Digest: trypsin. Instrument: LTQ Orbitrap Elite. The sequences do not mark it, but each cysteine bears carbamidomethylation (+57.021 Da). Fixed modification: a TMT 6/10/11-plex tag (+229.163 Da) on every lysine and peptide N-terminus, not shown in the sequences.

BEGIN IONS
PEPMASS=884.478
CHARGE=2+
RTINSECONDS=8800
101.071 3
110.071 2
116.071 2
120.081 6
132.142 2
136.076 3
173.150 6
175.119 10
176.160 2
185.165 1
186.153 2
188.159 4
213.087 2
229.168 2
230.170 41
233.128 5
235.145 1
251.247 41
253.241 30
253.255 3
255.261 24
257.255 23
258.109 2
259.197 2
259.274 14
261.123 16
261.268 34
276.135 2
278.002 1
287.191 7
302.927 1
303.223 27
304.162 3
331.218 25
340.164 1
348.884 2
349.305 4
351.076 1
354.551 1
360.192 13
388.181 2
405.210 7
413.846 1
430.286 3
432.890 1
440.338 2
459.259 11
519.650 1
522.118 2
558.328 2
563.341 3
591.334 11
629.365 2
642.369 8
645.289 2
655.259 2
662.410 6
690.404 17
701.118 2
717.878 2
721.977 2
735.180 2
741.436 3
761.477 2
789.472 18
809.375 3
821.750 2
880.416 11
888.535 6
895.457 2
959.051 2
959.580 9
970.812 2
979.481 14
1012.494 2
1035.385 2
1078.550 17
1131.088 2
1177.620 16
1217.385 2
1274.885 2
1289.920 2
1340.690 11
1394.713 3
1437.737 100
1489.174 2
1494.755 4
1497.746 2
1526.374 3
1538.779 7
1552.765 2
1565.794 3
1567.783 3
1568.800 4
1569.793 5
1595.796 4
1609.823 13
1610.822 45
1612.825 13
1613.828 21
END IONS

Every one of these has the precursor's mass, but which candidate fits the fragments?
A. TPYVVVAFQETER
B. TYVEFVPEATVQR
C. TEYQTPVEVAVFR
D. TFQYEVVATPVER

Choice A, TPYVVVAFQETER. The number of matched b and y ions is 16 for A, 3 for B, 3 for C and 4 for D.

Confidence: very high, 99%
Explained peaks:
ion	m/z
y1	175.12
y2	304.16
y3	405.21
y6	809.38
y7	880.42
y8	979.48
y9	1078.55
y10	1177.62
y11	1340.69
y12	1437.74
b1	331.22
b3	591.33
b4	690.40
b5	789.47
b6	888.54
b7	959.58
y3-NH3	388.18
y5-NH3	645.29
a1	303.22
a3	563.34
a4	662.41
a5	761.48
int PYV	360.19
int PYVV	459.26
int PYVVV	558.33
int PYVVVA	629.37
immonium Q	101.07
immonium F	120.08
immonium Y	136.08
tag ion	230.17